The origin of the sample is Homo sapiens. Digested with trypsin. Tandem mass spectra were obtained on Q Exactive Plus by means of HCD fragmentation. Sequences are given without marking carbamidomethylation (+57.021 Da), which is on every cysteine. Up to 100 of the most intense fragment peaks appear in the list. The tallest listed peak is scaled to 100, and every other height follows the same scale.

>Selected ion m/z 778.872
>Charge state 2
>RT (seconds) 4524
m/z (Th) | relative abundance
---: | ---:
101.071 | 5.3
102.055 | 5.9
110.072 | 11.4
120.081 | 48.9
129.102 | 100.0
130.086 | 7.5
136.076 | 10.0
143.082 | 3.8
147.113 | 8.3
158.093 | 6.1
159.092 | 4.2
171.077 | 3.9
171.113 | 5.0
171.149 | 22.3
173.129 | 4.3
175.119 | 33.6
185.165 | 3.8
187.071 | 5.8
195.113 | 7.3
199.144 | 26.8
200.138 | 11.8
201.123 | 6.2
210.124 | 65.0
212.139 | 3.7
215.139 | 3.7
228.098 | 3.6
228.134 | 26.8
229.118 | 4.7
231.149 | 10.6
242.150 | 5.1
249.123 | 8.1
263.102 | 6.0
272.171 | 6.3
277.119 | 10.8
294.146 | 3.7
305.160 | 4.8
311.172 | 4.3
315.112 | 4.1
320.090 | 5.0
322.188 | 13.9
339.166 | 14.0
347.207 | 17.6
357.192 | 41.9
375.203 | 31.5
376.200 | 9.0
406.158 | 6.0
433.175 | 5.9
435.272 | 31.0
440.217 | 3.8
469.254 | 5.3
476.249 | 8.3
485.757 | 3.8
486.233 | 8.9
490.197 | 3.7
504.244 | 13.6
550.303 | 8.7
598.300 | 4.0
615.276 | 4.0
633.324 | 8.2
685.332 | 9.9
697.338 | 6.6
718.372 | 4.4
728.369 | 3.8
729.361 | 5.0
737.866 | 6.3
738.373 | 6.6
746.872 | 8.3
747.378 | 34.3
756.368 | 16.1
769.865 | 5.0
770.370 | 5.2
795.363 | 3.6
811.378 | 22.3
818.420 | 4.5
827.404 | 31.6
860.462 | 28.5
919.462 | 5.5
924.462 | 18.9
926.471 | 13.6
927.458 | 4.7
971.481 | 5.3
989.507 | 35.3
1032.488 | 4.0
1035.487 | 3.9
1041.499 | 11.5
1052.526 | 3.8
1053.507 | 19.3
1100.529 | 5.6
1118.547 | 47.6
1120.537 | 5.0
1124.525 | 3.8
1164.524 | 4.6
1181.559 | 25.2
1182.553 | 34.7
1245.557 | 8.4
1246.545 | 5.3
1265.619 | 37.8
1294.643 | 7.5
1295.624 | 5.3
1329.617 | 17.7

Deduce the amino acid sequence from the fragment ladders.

The precursor, m/z 778.872 with charge state 2+, has neutral mass 1555.729 Da.

For the y series, read from the C-terminus and start from water plus a proton (19.018):
y1 175.119: +156.101 = R
y2 322.188: +147.069 = F
y3 435.272: +113.084 = L/I
y4 550.303: +115.031 = D
y5 697.338: +147.035 = M(+15.99)
y6 811.378: +114.040 = N
y7 924.462: +113.084 = L/I
y8 1053.507: +129.045 = E
y9 1182.553: +129.046 = E
y10 1329.617: +147.064 = F
What is left from the last y ion to MH+: 227.12 = tentatively A + R, or L/I + N, or Q + V, order unknown

Beginning at a proton (1.007), read the b ions from the N-terminus:
b2 228.134: +227.127 = tentatively A + R, or L/I + N, or Q + V, order unknown
b3 375.203: +147.069 = F
b4 504.244: +129.041 = E

What the steps support is <227.127>FEELNM[Oxidation]DLFR; they leave the rest open. Read L as L or I.

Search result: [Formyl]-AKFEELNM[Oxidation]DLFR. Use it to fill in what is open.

- [Formyl]-AK: calculated 227.127, observed 227.127
Calculated mass 1555.734 Da; observed 1555.729 Da.

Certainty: 90%
Assigned peaks:
210.124	b2-H2O
120.081	imm. F
1118.547	y9-CH4SO
357.192	b3-H2O
1265.619	y10-CH4SO
989.507	y8-CH4SO
1182.553	y9
747.378	y6-CH4SO
175.119	y1
375.203	b3
435.272	y3
860.462	y7-CH4SO
228.134	b2
811.378	y6
1053.507	y8
924.462	y7
1329.617	y10
347.207	a3
322.188	y2
504.244	b4
200.138	a2
486.233	b4-H2O
550.303	y4
476.249	a4
746.872	p-CH4SO²⁺
697.338	y5
158.093	y1-NH3
406.158	internal FEE
102.055	imm. E
770.370	p-NH3²⁺
769.865	p-H2O²⁺
729.361	y11²⁺
305.160	y2-NH3
615.276	b5-H2O
1035.487	y8-H2O
728.369	b6-H2O
490.197	internal LNM[Oxidation]D